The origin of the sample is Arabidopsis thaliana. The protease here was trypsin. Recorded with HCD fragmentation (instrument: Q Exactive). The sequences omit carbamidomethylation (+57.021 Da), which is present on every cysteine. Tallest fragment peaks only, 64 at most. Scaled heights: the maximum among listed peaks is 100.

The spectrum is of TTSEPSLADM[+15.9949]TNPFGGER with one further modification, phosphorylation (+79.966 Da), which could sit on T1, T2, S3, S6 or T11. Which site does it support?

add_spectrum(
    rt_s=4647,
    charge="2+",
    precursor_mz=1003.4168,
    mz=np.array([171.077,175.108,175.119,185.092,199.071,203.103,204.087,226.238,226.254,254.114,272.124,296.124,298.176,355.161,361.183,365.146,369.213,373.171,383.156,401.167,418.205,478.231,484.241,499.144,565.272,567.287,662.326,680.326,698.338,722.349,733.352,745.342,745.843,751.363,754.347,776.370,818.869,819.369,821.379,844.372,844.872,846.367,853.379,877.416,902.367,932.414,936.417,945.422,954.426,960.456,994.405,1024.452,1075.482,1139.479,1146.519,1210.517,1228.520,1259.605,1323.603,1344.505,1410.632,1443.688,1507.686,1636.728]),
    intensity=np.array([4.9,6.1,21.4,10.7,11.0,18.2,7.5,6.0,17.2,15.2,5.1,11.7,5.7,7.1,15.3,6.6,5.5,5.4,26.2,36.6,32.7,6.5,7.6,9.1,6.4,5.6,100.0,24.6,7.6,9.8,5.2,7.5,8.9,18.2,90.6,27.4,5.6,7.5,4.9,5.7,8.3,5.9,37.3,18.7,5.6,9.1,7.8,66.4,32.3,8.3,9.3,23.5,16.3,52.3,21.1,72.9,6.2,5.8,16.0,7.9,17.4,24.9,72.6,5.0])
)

S3 is the modified position, so the peptide reads TTS[+79.9663]EPSLADM[+15.9949]TNPFGGER. Ion evidence (b2+ at 203.103 and y16++ at 902.367) fits S3, not T2. Putting the modification on S3 matches b2+ at 203.103 and y16++ at 902.367; putting it on T1 does not. The ions y14++ at 754.347, y13+ at 1410.632 and y14+ at 1507.686 fit S3 and not S6.

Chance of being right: 0.98
Peak assignments: 175.12 [y1+ +R], 361.18 [y3+ +GE], 418.21 [y4+ +G], 565.27 [y5+ +F], 662.33 [y6+ +P], 776.37 [y7+ +N], 877.42 [y8+ +T], 1024.45 [y9+ +M[+15.9949]], 1139.48 [y10+ +D], 1210.52 [y11+ +A], 1323.60 [y12+ +L], 1410.63 [y13+ +S], 1507.69 [y14+ +P], 754.35 [y14++], 1636.73 [y15+ +E], 818.87 [y15++], 902.37 [y16++ +S[+79.9663]], 203.10 [b2+ +TT], 499.14 [b4+ +S[+79.9663]E], 1344.51 [b12+], 960.46 [y9-CH4SO+], 1075.48 [y10-CH4SO+], 1146.52 [y11-CH4SO+], 1259.61 [y12-CH4SO+], 1443.69 [y14-CH4SO+], 722.35 [y14-CH4SO++], 745.34 [y14-H2O++], 853.38 [y16-H3PO4++], 185.09 [b2-H2O+], 272.12 [b3-H3PO4+], 401.17 [b4-H3PO4+], 698.34 [b7-H3PO4+], 175.11 [a2+], 954.43 [p-H3PO4++], 994.41 [p-H2O++], 298.18 [PSL internal], 369.21 [PSLA internal], 484.24 [PSLAD internal], 745.84 [y14-H2O++ M+1], 819.37 [y15++ M+1]